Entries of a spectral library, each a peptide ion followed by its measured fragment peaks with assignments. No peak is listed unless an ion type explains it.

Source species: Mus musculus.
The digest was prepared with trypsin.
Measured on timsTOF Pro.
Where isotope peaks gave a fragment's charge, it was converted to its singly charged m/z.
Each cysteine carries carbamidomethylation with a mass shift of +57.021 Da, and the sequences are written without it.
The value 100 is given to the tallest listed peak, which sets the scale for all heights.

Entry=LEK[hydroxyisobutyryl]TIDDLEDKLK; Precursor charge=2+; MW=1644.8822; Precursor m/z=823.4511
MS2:
457.270: 3 (b3) | 540.300: 1 (b4-H2O) | 632.362: 1 (y5) | 653.389: 1 (b5-H2O)
745.450: 4 (y6) | 786.425: 4 (b6) | 860.482: 1 (y7) | 901.450: 2 (b7)
975.506: 3 (y8) | 1088.594: 1 (y9) | 1189.627: 3 (y10) | 1403.765: 5 (y11)
1645.890: 100 (precursor)
Probability correct: 0.90